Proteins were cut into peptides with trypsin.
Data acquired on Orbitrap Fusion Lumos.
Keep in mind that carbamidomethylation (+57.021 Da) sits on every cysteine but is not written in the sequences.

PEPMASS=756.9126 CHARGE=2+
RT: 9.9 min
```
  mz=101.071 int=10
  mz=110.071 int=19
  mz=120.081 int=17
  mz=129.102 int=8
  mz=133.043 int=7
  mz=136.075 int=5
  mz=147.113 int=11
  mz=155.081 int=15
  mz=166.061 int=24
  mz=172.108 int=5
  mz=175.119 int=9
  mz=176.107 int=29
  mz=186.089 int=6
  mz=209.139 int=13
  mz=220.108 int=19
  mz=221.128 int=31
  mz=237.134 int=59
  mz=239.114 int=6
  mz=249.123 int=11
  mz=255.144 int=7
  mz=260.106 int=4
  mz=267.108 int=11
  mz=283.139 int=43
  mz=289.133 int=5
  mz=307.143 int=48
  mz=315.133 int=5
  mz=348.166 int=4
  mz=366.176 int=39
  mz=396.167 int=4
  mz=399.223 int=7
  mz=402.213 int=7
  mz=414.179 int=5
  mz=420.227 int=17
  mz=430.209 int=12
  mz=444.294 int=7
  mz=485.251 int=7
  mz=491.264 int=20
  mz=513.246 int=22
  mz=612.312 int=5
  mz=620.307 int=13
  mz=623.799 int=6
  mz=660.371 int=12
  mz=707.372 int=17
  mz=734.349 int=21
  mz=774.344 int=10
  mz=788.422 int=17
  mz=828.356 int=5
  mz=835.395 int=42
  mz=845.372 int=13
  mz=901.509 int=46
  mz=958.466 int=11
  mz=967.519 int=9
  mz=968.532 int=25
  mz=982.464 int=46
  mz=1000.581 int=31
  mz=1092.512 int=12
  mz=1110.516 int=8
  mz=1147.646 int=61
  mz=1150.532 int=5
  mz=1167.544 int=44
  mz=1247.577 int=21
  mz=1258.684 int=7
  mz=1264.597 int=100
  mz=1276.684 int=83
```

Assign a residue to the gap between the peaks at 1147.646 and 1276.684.
With a residue mass of 129.043, glutamate (E) matches the gap of 129.038.

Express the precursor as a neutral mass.
1511.811 Da, found by subtracting 1.00728 from the m/z and multiplying the difference by 2.

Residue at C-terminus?
That is arginine (R).

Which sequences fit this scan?
VHEFVLQSELGVR, confident, 99%

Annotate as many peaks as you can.
175.119,y1
444.294,y4
660.371,y6
788.422,y7
901.509,y8
1000.581,y9
1147.646,y10
1276.684,y11
707.372,y12^2
237.134,b2
366.176,b3
513.246,b4
612.312,b5
1258.684,y11-H2O
348.166,b3-H2O
209.139,a2
485.251,a4
396.167,int. HEF-H2O
399.223,int. ELGV
414.179,int. HEF
101.071,immonium Q
110.071,immonium H
120.081,immonium F

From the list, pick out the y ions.
y1, y4, y6, y7, y8, y9, y10, y11 and y12.